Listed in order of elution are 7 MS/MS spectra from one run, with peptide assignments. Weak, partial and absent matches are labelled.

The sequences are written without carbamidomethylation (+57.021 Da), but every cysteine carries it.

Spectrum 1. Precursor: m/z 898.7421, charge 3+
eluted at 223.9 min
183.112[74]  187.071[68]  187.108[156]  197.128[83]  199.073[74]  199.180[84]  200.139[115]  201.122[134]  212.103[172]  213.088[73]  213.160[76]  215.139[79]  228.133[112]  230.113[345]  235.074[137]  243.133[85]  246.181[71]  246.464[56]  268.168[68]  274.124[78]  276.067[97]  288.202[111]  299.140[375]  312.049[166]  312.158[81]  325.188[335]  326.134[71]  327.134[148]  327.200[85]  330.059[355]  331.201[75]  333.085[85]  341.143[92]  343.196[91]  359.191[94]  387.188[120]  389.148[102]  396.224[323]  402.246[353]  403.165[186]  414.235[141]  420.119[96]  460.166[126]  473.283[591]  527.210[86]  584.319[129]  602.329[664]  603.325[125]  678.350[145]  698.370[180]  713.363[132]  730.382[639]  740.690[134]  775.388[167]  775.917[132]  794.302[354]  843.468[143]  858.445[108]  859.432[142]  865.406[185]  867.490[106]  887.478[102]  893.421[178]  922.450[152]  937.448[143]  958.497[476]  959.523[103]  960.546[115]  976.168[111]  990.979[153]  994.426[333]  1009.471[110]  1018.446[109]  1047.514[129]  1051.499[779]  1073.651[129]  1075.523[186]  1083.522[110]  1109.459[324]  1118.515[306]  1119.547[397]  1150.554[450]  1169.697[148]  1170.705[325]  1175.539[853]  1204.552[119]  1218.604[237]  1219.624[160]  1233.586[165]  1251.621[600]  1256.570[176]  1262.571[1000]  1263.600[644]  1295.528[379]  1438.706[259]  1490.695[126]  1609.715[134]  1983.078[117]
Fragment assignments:
y(2)	288.202
y(3)	402.246
y(4)	473.283
y(5)	602.329
y(6)	730.382
y(7)	843.468
y(8)	958.497
y(9)	1118.515
y(10)	1175.539
y(11)	1262.571
y(13)	1490.695
b(3)	230.113
b(4)	343.196
b(5)	414.235
y(5)-H2O	584.319
y(6)-NH3	713.363
b(3)-H2O	212.103
b(4)-H2O	325.188
b(5)-H2O	396.224
internal GCD	333.085
internal GTDL	387.188
internal CDL	389.148
internal SGCD	420.119
Possible peptides:
- GATLAGTDLENCDLSGCDLQEANLR via the M+1 peak	uncertain, 50%
- GATLAGTDLEN(+0.98)CDLSGCDLQEANLR	uncertain, 40%
The 1 Da shift has two readings: isotope or deamidation.
Protein's organism: Homo sapiens

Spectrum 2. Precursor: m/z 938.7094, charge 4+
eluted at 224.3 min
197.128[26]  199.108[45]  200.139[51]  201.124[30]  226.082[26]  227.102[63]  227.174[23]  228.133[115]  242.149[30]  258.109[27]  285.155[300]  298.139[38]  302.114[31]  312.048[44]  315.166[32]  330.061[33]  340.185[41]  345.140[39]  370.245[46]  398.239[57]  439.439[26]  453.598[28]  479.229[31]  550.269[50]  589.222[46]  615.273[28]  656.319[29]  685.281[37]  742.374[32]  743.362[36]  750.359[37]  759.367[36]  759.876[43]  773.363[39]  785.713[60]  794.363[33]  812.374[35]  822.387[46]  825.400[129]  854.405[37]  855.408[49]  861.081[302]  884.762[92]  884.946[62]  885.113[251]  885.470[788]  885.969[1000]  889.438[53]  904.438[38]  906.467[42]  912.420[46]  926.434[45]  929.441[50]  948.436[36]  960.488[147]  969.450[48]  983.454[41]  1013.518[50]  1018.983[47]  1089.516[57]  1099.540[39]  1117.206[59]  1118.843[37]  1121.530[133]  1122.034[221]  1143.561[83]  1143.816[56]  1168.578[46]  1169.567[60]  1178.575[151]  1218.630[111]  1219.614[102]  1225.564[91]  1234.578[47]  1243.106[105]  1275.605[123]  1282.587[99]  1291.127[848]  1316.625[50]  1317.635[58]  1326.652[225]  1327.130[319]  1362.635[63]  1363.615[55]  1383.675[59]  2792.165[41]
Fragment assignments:
y(8)	960.488
y(9)	1089.516
y(11)	1275.605
y(12)	1362.635
y(13)++	750.359
y(20)++	1121.530
y(21)+++	785.713
y(23)++	1291.127
y(23)+++	861.081
y(24)++	1326.652
y(24)+++	884.762
b(3)	285.155
b(4)	398.239
b(11)	1099.540
b(32)+++	1118.843
y(18)-NH3++	1018.983
y(21)-NH3++	1169.567
y(23)-NH3++	1282.587
y(24)-H2O++	1317.635
b(9)-H2O	854.405
a(4)	370.245
internal APE	298.139
internal NLS	315.166
internal PEI	340.185
b(9)-H2O isotope	855.408
y(20)++ isotope	1122.034
Possible peptides:
- GINLSSGDQNLAPEIGMQEIALHSGEEPHAEEHLK via the M+1 peak	favoured, 80%
- GINLSSGDQNLAPEIGMQ(+0.98)EIALHSGEEPHAEEHLK	outside chance, 10%
The 1 Da shift has two readings: isotope or deamidation.
Protein's organism: Homo sapiens

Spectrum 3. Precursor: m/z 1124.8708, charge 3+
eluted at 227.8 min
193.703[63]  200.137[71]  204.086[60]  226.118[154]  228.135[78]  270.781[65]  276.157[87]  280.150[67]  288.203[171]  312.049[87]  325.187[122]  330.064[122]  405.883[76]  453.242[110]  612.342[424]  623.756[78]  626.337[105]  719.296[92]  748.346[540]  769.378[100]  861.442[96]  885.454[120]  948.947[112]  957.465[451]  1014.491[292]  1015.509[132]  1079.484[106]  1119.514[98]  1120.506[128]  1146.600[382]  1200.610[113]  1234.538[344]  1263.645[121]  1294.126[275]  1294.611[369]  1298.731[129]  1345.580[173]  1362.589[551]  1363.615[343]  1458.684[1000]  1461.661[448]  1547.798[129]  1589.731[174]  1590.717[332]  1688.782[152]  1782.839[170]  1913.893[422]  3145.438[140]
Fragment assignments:
y(2)	288.203
y(6)	748.346
y(7)	861.442
y(9)	1119.514
y(10)	1234.538
y(11)	1362.589
y(12)	1461.661
y(13)	1589.731
y(14)	1688.782
y(16)	1913.893
y(16)++	957.465
b(5)	612.342
b(7)	885.454
b(8)	1014.491
b(12)	1458.684
y(11)-NH3	1345.580
y(16)-NH3++	948.947
b(13)-H2O++	769.378
b(27)-NH3++	1590.717
internal NL-CO	200.137
internal QP	226.118
internal NL	228.135
internal PQV	325.187
internal QPQV	453.242
Possible peptides:
- ERNLVSWESQTQPQVQVQDEEITEDDLR via the M+1 peak	probable, 90%
Protein's organism: Homo sapiens

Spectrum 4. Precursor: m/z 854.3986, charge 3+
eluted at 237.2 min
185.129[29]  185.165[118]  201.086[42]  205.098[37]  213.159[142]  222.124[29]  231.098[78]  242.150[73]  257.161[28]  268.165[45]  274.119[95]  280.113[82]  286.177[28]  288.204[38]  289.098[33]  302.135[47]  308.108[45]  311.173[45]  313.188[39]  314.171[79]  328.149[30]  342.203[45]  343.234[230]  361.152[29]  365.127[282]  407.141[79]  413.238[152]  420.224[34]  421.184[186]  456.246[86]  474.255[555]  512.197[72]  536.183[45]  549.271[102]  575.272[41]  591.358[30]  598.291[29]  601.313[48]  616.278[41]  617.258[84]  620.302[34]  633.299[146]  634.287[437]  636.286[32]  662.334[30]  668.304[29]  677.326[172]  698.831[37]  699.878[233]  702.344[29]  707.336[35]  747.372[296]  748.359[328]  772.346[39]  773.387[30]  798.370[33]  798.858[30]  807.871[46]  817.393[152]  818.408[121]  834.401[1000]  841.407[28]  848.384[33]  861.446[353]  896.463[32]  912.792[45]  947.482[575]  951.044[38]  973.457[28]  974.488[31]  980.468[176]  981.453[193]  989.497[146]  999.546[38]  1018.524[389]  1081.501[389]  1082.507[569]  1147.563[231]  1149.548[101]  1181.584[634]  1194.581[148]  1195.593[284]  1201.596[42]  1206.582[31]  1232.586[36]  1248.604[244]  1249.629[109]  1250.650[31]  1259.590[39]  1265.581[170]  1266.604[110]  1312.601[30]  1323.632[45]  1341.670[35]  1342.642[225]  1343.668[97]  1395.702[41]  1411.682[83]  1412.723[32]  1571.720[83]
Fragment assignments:
y(4)	474.255
y(5)	634.287
y(6)	747.372
y(7)	834.401
y(8)	947.482
y(9)	1018.524
y(10)	1147.563
y(11)	1248.604
y(12)	1411.682
y(13)	1571.720
b(3)	257.161
b(4)	420.224
b(5)	549.271
b(6)	677.326
b(7)	748.359
b(8)	861.446
b(9)	989.497
b(10)	1149.548
b(10)++	575.272
b(11)	1312.601
b(12)++	707.336
y(4)-H2O	456.246
y(5)-H2O	616.278
y(5)-NH3	617.258
b(14)-H2O++	798.370
b(14)-NH3++	798.858
internal AI	185.129
internal EA	201.086
internal TE	231.098
internal IQ	242.150
internal LC	274.119
internal QC	289.098
internal TEA	302.135
internal QAI	313.188
internal EAI	314.171
internal PTE	328.149
internal SLC	361.152
Possible peptides:
- AGKYEQAIQCYTEAISLCPTEK via the M+1 peak	probable, 90%
Protein's organism: Homo sapiens

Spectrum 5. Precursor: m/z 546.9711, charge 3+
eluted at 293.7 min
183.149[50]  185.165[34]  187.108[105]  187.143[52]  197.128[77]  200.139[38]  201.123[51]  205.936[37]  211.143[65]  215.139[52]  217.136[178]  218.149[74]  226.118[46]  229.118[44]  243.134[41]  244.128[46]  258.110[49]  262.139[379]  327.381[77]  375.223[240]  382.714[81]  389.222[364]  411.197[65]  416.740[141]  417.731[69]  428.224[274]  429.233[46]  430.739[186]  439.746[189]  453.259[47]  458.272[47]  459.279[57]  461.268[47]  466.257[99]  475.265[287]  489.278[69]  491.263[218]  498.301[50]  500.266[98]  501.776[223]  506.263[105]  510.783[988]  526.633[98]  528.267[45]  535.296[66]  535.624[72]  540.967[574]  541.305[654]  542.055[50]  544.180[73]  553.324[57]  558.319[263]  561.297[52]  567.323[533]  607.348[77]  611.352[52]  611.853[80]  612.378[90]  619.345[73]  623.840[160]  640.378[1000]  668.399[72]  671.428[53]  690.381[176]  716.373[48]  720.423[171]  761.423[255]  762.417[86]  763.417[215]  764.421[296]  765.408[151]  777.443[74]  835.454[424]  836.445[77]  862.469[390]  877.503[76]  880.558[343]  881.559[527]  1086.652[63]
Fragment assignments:
y(2)	262.139
y(3)	375.223
y(4)	506.263
y(5)	619.345
y(6)	690.381
y(7)	761.423
y(8)	862.469
y(9)++	500.266
b(3)	428.224
b(4)	541.305
b(5)	640.378
b(6)	777.443
b(6)++	389.222
b(7)++	439.746
b(8)++	475.265
b(9)++	510.783
b(10)++	567.323
y(2)-H2O	244.128
y(9)-H2O++	491.263
b(3)-NH3	411.197
b(7)-H2O++	430.739
b(8)-H2O++	466.257
b(9)-H2O++	501.776
b(10)-H2O++	558.319
b(11)-H2O++	623.840
a(5)	612.378
precursor-H2O+++	540.967
internal LD-CO	201.123
internal LD	229.118
Possible peptides:
- (+43.01)-RLDLVHTAALMLDK	secure, 99%
Protein's organism: Homo sapiens

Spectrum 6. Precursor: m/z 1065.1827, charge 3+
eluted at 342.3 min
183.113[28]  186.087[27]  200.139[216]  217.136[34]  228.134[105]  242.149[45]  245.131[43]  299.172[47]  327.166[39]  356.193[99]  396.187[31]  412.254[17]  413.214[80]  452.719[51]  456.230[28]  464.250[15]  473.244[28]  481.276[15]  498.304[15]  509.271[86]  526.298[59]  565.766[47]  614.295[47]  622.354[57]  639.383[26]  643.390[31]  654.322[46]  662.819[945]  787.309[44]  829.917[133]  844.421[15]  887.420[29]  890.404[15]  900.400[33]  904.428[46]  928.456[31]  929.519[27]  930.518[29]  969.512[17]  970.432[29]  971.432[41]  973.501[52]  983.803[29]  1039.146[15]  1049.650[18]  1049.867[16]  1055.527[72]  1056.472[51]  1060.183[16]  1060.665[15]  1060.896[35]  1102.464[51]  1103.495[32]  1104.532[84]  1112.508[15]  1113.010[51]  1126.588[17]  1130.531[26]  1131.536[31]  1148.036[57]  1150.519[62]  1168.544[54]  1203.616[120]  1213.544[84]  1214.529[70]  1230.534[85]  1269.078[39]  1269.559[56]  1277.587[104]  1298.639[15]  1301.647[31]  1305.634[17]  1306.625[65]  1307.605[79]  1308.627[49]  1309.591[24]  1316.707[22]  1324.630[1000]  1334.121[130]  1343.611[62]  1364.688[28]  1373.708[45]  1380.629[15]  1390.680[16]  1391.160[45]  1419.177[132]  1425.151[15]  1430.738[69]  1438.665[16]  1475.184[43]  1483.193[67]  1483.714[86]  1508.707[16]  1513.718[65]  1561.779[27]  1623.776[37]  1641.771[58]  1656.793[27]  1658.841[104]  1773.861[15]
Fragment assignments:
y(7)	904.428
y(7)++	452.719
y(9)	1130.531
y(9)++	565.766
y(10)++	614.295
y(11)	1324.630
y(11)++	662.819
y(20)++	1112.508
y(21)++	1148.036
y(22)++	1213.544
y(23)++	1277.587
y(24)++	1334.121
y(26)++	1419.177
y(27)++	1483.193
b(2)	228.134
b(3)	356.193
b(4)	413.214
b(5)	526.298
b(6)	639.383
b(9)	969.512
y(11)-H2O	1306.625
y(11)-NH3	1307.605
y(23)-NH3++	1269.078
b(4)-NH3	396.187
b(5)-NH3	509.271
b(6)-NH3	622.354
a(2)	200.139
a(5)	498.304
internal QG	186.087
internal LQ	242.149
internal LQG	299.172
internal LQGL	412.254
y(20)++ isotope	1113.010
y(9) isotope	1131.536
Possible peptides:
- NLQGLLQMAITAGSEEPDPPPEPMSEERR via the M+1 peak	probable, 90%
Protein's organism: Homo sapiens

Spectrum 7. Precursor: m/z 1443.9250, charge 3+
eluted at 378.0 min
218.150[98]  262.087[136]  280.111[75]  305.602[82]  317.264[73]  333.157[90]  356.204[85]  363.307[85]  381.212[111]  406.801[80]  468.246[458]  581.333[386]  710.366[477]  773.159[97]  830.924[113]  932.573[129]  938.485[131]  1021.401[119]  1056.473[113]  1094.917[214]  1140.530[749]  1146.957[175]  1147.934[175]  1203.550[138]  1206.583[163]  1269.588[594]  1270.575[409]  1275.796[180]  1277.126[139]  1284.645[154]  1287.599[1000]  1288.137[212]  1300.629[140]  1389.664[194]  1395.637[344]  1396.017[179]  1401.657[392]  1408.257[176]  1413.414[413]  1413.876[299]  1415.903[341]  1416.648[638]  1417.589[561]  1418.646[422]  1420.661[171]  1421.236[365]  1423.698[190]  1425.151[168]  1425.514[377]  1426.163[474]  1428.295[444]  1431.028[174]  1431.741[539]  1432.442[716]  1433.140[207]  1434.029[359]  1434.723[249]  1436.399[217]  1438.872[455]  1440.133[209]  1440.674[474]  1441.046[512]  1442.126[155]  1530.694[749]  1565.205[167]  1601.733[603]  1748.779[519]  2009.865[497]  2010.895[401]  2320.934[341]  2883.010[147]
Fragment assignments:
y(2)	218.150
y(3)	381.212
y(4)	468.246
y(5)	581.333
y(6)	710.366
y(8)	938.485
y(10)	1140.530
y(11)	1269.588
y(12)	1416.648
y(13)	1530.694
y(14)	1601.733
y(15)	1748.779
y(17)	2009.865
b(2)	262.087
internal FAN	333.157
Possible peptides:
- TCNCETEDYGEKFDEN(+0.98)DVITCFANFESDEVELSYAK	uncertain, 40%
- TCN(+0.98)CETEDYGEKFDENDVITCFANFESDEVELSYAK	outside chance, 30%
- TCNCETEDYGEKFDENDVITCFANFESDEVELSYAK via the M+1 peak	outside chance, 20%
Protein's organism: Homo sapiens

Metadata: Organism of origin: Homo sapiens. Conditions of this sample: material: cell lysate tryptic digest; method: 1D RP UHPLC-MS/MS, 480 min gradient. Peptides were produced with trypsin as the protease. MS/MS fragmentation: HCD.